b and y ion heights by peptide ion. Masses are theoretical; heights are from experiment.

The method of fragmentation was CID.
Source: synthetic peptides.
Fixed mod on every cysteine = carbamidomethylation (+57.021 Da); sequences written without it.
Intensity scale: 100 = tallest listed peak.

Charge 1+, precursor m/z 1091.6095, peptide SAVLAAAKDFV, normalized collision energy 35
442.266[5] <b5+>
508.277[14] <y4+>
513.303[10] <b6+>
579.314[16] <y5+>
584.340[21] <b7+>
650.351[10] <y6+>
712.435[5] <b8+>
721.388[7] <y7+>
827.462[77] <b9+>
834.472[8] <y8+>
933.540[5] <y9+>
974.531[100] <b10+>

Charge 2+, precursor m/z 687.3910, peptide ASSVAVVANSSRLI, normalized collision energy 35
345.177[4] <b4+>
401.287[37] <y3+>
416.214[12] <b5+>
430.253[3] <y8++>
479.788[5] <y9++>
488.319[45] <y4+>
515.282[33] <b6+>
564.840[2] <y11++>
565.302[5] <b12++>
575.351[26] <y5+>
608.356[5] <y12++>
614.351[30] <b7+>
621.844[6] <b13++>
651.872[5] <y13++>
760.431[92] <y7+>
799.431[14] <b9+>
859.500[100] <y8+>
886.463[28] <b10+>
958.568[42] <y9+>
973.495[17] <b11+>
1029.605[35] <y10+>
1128.674[1] <y11+>
1129.596[2] <b12+>

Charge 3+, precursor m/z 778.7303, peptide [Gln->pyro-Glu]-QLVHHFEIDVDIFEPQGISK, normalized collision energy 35
234.145[3] <y2+>
315.184[1] <y6++>
404.250[2] <y4+>
437.714[2] <b7++>
453.240[2] <y8++>
461.251[1] <b4+>
494.256[3] <b8++>
509.782[1] <y9++>
532.309[2] <y5+>
551.769[15] <b9++>
567.295[1] <y10++>
598.310[3] <b5+>
601.304[11] <b10++>
616.830[3] <y11++>
629.362[28] <y6+>
658.817[100] <b11++>
674.343[1] <y12++>
715.359[42] <b12++>
730.885[4] <y13++>
745.378[2] <b6+>
758.404[24] <y7+>
788.893[3] <b13++>
853.415[38] <b14++>
868.941[2] <y15++>
874.421[6] <b7+>
901.941[2] <b15++>
905.473[41] <y8+>
937.470[3] <y16++>
965.970[5] <b16++>
987.505[4] <b8+>
994.481[6] <b17++>
1006.000[3] <y17++>
1018.557[7] <y9+>
1051.023[33] <b18++>
1055.534[2] <y18++>
1094.539[3] <b19++>
1102.532[4] <b9+>
1112.076[1] <y19++>
1133.584[7] <y10+>
1201.600[5] <b10+>
1232.652[1] <y11+>
1316.627[5] <b11+>
1347.679[1] <y12+>
1429.711[2] <b12+>
1705.822[1] <b14+>

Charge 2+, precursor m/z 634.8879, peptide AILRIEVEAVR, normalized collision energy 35
185.128[2] <b2+>
274.187[3] <y2+>
284.202[2] <b5++>
298.213[3] <b3+>
345.224[55] <y3+>
348.724[2] <b6++>
398.258[1] <b7++>
454.314[22] <b4+>
462.779[5] <b8++>
474.267[11] <y4+>
486.285[6] <y8++>
498.298[8] <b9++>
542.827[14] <y9++>
547.832[2] <b10++>
567.398[5] <b5+>
573.336[65] <y5+>
599.369[5] <y10++>
696.440[56] <b6+>
702.378[40] <y6+>
795.509[18] <b7+>
815.462[68] <y7+>
924.551[100] <b8+>
995.588[54] <b9+>
1094.657[68] <b10+>

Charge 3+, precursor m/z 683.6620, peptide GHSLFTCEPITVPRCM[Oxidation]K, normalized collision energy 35
195.088[3] <b2+>
282.120[5] <b3+>
354.170[2] <y5++>
395.204[3] <b4+>
454.179[5] <y3+>
515.227[2] <b9++>
542.272[6] <b5+>
559.296[21] <y9++>
610.280[2] <y4+>
622.292[2] <b11++>
623.818[3] <y10++>
643.320[6] <b6+>
671.827[3] <b12++>
703.833[6] <y11++>
707.333[19] <y5+>
754.357[21] <y12++>
803.350[2] <b7+>
806.401[3] <y6+>
827.891[36] <y13++>
884.433[95] <y14++>
907.449[10] <y7+>
927.949[100] <y15++>
932.393[8] <b8+>
951.937[2] <b16++>
1117.586[5] <y9+>

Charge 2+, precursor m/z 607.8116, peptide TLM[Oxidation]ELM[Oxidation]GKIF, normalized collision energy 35
279.170[9] <y2+>
464.287[9] <y4+>
468.730[36] <b8++>
500.746[18] <y8++>
525.272[100] <b9++>
751.336[9] <b6+>
936.453[55] <b8+>
1049.537[45] <b9+>

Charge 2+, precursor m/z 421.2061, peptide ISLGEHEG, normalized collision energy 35
201.123[43] <b2+>
314.207[1] <b3+>
321.148[15] <y6++>
342.141[6] <y3+>
364.664[3] <y7++>
371.229[2] <b4+>
383.690[8] <b7++>
471.183[6] <y4+>
500.271[2] <b5+>
528.205[52] <y5+>
637.330[2] <b6+>
641.289[100] <y6+>
728.321[40] <y7+>